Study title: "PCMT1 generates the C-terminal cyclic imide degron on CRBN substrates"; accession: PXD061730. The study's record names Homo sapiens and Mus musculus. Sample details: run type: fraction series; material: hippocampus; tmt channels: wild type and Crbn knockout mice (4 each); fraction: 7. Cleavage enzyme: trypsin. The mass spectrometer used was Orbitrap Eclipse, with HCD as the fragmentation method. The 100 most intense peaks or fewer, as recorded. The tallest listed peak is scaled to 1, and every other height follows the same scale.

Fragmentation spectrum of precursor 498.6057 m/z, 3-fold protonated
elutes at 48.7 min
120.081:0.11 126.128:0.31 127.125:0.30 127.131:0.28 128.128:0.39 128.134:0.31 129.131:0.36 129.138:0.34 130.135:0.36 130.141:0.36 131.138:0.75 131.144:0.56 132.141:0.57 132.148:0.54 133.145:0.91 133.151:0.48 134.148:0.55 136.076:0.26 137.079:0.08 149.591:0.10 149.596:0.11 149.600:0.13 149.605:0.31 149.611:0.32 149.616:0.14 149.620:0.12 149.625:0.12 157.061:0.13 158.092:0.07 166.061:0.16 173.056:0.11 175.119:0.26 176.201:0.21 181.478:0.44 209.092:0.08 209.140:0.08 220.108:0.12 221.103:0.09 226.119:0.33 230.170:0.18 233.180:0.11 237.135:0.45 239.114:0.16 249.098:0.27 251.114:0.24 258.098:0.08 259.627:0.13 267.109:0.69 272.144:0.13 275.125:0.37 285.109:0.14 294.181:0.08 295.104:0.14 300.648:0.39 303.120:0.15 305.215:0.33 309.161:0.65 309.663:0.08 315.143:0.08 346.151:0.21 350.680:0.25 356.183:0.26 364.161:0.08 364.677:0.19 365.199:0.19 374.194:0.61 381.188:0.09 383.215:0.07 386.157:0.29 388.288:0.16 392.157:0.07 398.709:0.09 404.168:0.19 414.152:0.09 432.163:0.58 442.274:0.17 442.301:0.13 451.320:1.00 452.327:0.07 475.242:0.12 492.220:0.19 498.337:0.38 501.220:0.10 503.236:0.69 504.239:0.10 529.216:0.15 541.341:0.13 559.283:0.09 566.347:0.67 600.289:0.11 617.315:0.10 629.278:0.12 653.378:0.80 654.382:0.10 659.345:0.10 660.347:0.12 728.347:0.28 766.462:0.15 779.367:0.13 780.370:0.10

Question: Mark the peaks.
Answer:
* 451.320 = y1 +K(+304.21)
* 566.347 = y2 +D
* 653.378 = y3 +S
* 766.462 = y4 +L
* 237.135 = b2 +VH
* 374.194 = b3 +H
* 503.236 = b4 +E
* 600.289 = b5 +P
* 300.648 = b5²⁺
* 728.347 = b6 +Q
* 364.677 = b6²⁺
* 356.183 = b3-H2O
* 209.140 = a2
* 475.242 = a4
* 346.151 = HEP-H2O internal
* 364.161 = HEP internal
* 386.157 = HHE-H2O internal
* 404.168 = HHE internal
* 492.220 = HEPQ internal
* 501.220 = HHEP internal
* 305.215 = intact tag
* 126.128 = reporter ion
* 127.125 = reporter ion
* 127.131 = reporter ion
* 128.128 = reporter ion
* 128.134 = reporter ion
* 129.131 = reporter ion
* 129.138 = reporter ion
* 130.135 = reporter ion
* 130.141 = reporter ion
* 131.138 = reporter ion
* 131.144 = reporter ion
* 132.141 = reporter ion
* 132.148 = reporter ion
* 133.145 = reporter ion
* 133.151 = reporter ion
* 134.148 = reporter ion
* 452.327 = y1+i
* 504.239 = b4+i
* 654.382 = y3+i

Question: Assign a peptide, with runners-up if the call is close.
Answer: VHHEPQLSDK(+304.21) (prob. 0.99)

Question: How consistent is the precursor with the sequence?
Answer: Error -0.4 ppm vs. calculated m/z 498.6059.

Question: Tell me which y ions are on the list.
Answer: y1, y2, y3 and y4.